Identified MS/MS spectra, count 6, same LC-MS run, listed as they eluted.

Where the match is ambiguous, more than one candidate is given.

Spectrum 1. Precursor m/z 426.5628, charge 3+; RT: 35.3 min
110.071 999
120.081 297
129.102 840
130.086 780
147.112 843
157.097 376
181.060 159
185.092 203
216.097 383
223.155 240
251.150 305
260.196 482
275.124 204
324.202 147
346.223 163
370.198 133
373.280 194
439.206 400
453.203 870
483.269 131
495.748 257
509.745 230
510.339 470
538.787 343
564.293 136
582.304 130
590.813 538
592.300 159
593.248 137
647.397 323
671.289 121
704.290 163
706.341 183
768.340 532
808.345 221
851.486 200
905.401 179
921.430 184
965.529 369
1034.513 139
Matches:
#1 PSQNGFHHILK 0.99
PTMs: none | Elemental formula: C58H88N18O15 | Residues the ladder does not order: G5-F6
What each peak is:
ion	m/z
imm. H	110.071
imm. F	120.081
y1-H2O	129.102
y1-NH3	130.086
y1	147.112
a2	157.097
b2	185.092
internal-SQ	216.097
internal-HI-CO	223.155
internal-HI	251.150
y2	260.196
internal-HH	275.124
y5++	324.202
y3	373.280
b8++	453.203
y8++	483.269
b9++	509.745
y4	510.339
y9-NH3++	538.787
y10-NH3++	582.304
y10++	590.813
y5	647.397
b7	768.340
y7	851.486
b8	905.401
y8	965.529

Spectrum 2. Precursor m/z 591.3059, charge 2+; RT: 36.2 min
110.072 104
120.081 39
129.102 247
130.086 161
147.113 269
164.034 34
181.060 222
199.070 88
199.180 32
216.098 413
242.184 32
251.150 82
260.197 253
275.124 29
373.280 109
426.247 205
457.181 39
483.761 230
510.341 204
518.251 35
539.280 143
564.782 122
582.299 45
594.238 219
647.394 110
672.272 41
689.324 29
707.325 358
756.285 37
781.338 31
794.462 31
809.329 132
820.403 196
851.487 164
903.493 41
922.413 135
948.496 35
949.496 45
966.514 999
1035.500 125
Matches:
#1 SQN(+0.98)GFHHILK 0.99
PTMs: deamidation on N3 | Elemental formula: C53H80N16O15 | Residues the ladder does not order: S1-Q2
What each peak is:
ion	m/z
imm. H	110.072
imm. F	120.081
y1-H2O	129.102
y1-NH3	130.086
y1	147.113
b2-NH3	199.070
b2	216.098
y2-H2O	242.184
internal-HI	251.150
y2	260.197
internal-HH	275.124
y3	373.280
y7++	426.247
internal-N(+0.98)GFH	457.181
y8++	483.761
y4	510.341
b9++	518.251
y9-NH3++	539.280
prec-H2O++	582.299
y5	647.394
b6	672.272
a7	781.338
y6	794.462
b7	809.329
y7	851.487
b8	922.413
y8-NH3	949.496
y8	966.514
b9	1035.500

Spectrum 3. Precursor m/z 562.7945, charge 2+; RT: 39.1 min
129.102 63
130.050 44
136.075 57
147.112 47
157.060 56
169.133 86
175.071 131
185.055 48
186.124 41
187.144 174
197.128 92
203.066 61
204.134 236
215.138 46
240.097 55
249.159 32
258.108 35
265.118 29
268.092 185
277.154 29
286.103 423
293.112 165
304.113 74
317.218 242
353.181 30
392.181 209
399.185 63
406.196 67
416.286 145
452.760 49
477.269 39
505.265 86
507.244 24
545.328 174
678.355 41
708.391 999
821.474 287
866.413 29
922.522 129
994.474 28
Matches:
#1 N(+0.98)STIYEVIGK 0.99
PTMs: deamidation on N1 | Elemental formula: C50H81N11O18 | Residues the ladder does not order: N1-S2
What each peak is:
ion	m/z
y1-H2O	129.102
imm. Y	136.075
y1	147.112
a2	175.071
b2-H2O	185.055
y2-H2O	186.124
internal-TI-CO	187.144
internal-TI-H2O	197.128
b2	203.066
y2	204.134
internal-TI	215.138
internal-IY-CO	249.159
internal-YE-CO	265.118
internal-IY	277.154
b3-H2O	286.103
internal-YE	293.112
b3	304.113
y3	317.218
internal-YEV	392.181
b4-H2O	399.185
internal-IYE	406.196
y4	416.286
y8-H2O++	452.760
internal-IYEV	505.265
internal-TIYE	507.244
y5	545.328
y6	708.391
y7	821.474
y8	922.522

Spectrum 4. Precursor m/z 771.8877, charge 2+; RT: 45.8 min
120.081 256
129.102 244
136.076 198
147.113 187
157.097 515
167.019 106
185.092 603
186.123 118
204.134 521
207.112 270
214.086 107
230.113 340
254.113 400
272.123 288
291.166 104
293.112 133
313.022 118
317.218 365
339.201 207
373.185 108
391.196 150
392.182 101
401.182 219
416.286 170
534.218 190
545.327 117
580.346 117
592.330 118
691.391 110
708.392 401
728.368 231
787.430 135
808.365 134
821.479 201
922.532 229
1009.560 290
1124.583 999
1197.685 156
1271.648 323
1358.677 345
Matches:
#1 SPSFN(+0.98)STIYEVIGK 0.99
PTMs: deamidation on N5 | Elemental formula: C70H107N15O24 | Residues the ladder does not order: none
What each peak is:
ion	m/z
imm. F	120.081
y1-H2O	129.102
imm. Y	136.076
y1	147.113
a2	157.097
b2	185.092
y2-H2O	186.123
y2	204.134
b3-H2O	254.113
b3	272.123
internal-YE	293.112
y3	317.218
internal-YEV	392.182
b4-H2O	401.182
y4	416.286
b5	534.218
y5	545.327
y6	708.392
y13++	728.368
y7	821.479
y8	922.532
y9	1009.560
y10	1124.583
y11	1271.648
y12	1358.677

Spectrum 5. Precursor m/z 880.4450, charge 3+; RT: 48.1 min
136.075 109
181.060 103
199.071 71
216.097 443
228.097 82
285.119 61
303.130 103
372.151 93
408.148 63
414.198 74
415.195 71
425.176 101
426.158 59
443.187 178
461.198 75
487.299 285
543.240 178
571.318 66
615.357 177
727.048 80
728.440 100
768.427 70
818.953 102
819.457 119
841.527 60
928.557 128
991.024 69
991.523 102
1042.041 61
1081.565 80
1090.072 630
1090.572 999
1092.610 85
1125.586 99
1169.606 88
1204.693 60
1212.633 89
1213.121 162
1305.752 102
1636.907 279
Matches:
#1 SQSSAPTSQEPAYTLYSLIQPSRK 0.99
PTMs: none | Elemental formula: C115H183N31O40 | Residues the ladder does not order: S1-Q2, P6-T7, S8-E10, P11-Y13, L15-Y16, P21-K24
What each peak is:
ion	m/z
imm. Y	136.075
b2-NH3	199.071
b2	216.097
b3-H2O	285.119
b3	303.130
b4-H2O	372.151
internal-PTSQ	414.198
b5-H2O	443.187
b5	461.198
y4	487.299
internal-PTSQE	543.240
y5	615.357
y6	728.440
y14++	818.953
y14++ M+1	819.457
y7	841.527
y8	928.557
y17++	991.024
y17++ M+1	991.523
y19-NH3++	1081.565
y19++	1090.072
y19++ M+1	1090.572
y20++	1125.586
y10	1204.693
y22++	1212.633
y11	1305.752
y14	1636.907

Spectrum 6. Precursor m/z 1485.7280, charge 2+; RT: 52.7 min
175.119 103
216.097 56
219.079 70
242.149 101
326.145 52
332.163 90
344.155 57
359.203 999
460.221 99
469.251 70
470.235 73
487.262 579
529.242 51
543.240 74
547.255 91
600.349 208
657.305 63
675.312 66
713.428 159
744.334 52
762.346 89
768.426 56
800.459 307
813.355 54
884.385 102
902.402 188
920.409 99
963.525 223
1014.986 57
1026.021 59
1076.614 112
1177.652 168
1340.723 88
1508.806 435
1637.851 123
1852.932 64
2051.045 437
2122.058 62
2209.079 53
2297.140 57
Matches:
#1 SMIQSQSSAPTSQEPAYTLYSLIQPSR 0.99
PTMs: none | Elemental formula: C128H204N34O45S | Residues the ladder does not order: S1-M2, P10-T11, S12-Q13, P15-A16, P25-S26
What each peak is:
ion	m/z
y1	175.119
internal-QS	216.097
b2	219.079
internal-IQ	242.149
internal-QSQ-H2O	326.145
b3	332.163
internal-QSQ	344.155
y3	359.203
b4	460.221
y4-H2O	469.251
y4-NH3	470.235
y4	487.262
b5-H2O	529.242
internal-PTSQE	543.240
b5	547.255
y5	600.349
b6-H2O	657.305
b6	675.312
y6	713.428
b7-H2O	744.334
b7	762.346
y7	800.459
b9-H2O	902.402
b9	920.409
y8	963.525
y18++	1026.021
y9	1076.614
y10	1177.652
y11	1340.723
y13	1508.806
y14	1637.851
y16	1852.932
y18	2051.045
y19	2122.058
y20	2209.079

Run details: Sample organism: Homo sapiens. Frag. method: HCD.